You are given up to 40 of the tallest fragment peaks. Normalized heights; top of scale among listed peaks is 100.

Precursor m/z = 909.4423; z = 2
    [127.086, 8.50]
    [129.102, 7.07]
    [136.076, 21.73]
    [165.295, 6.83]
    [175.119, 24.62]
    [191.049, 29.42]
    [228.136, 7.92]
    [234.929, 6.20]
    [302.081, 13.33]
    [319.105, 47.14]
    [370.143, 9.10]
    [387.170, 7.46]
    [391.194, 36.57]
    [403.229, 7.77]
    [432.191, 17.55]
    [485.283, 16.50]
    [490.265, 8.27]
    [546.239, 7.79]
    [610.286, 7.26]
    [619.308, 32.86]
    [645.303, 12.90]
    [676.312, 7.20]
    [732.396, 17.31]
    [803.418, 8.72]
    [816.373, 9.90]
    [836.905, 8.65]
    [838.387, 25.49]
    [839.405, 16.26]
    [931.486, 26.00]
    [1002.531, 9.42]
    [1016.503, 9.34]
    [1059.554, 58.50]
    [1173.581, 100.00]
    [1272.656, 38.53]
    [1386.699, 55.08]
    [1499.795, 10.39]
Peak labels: 175.119 y1, 391.194 y3, 490.265 y4, 619.308 y5, 732.396 y6, 803.418 y7, 931.486 y8, 1002.531 y9, 1059.554 y10, 1173.581 y11, 1272.656 y12, 1386.699 y13, 1499.795 y14, 191.049 b1, 319.105 b2, 432.191 b3, 546.239 b4, 645.303 b5, 816.373 b7, 302.081 b2-17, 228.136 int. LN
Assignment: [+43.0058]-M[+15.9949]QLNVNGAQAIEVSER - 0.90
Modifications: carbamylation on the N-terminus and oxidation on M1
Formula: C73H124N24O28S
Calculated monoisotopic mass: 1816.8738 Da
Precursor mass error: -2.0 ppm
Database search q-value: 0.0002
Protein match: Large ribosomal subunit protein uL4 (rplD, Q9HWD6)
Organism: Pseudomonas aeruginosa
Precursor neutral mass: 1816.870 Da
Stretches of unproven order: S14-E15

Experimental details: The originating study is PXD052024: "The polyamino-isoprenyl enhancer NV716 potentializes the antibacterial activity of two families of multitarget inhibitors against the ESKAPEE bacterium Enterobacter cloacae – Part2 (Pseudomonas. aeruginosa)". Organism(s): Pseudomonas aeruginosa BWHPSA046. Experimental condition: strain: PAO1; material: total cell lysate; extract: streptavidin enrichment of desthiobiotin-clicked proteins. Digestion: trypsin. The mass spectrometer used for acquisition was Q Exactive Plus. Fragments with a clear isotope pattern were recalculated as singly charged ions.